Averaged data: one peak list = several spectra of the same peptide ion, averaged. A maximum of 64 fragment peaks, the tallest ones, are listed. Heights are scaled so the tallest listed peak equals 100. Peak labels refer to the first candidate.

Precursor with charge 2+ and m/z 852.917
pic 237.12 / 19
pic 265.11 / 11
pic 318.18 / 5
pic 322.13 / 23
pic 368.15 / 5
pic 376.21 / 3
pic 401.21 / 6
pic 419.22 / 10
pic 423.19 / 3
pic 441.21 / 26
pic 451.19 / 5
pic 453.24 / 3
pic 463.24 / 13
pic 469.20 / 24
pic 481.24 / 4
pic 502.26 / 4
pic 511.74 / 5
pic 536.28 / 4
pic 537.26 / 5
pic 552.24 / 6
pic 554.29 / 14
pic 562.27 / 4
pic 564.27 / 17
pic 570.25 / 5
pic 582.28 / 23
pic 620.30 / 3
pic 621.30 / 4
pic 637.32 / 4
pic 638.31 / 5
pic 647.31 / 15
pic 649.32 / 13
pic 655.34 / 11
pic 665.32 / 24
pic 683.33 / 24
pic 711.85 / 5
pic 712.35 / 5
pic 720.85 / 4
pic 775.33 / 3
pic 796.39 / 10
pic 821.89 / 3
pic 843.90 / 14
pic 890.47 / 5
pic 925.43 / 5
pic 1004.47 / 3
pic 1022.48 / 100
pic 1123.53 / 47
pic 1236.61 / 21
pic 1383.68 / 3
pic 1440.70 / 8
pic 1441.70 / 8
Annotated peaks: 376.21 = y3, 463.24 = y4, 649.32 = y5, 796.39 = y6, 925.43 = y7, 1022.48 = y8, 511.74 = y8^2, 1123.53 = y9, 562.27 = y9^2, 1236.61 = y10, 1383.68 = y11, 1440.70 = y12, 720.85 = y12^2, 265.11 = b2, 322.13 = b3, 469.20 = b4, 582.28 = b5, 683.33 = b6, 1004.47 = y8-H2O, 711.85 = y12-H2O^2, 451.19 = b4-H2O, 564.27 = b5-H2O, 665.32 = b6-H2O, 237.12 = a2, 441.21 = a4, 554.29 = a5, 655.34 = a6, 843.90 = precursor-H2O^2, 318.18 = internal GFL, 368.15 = internal YGF, 419.22 = internal GFLT, 481.24 = internal YGFL, 775.33 = internal PEFWSQ, 712.35 = y12-H2O^2+i, 1441.70 = y12+i
Top candidate: TYGFLTPEFWSQTK (0.99)
Modifications: none; Explained intensity: 87%; Cleavages seen: 10 of 13

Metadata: The sample was prepared from Zea mays. Fragmentation used: CID.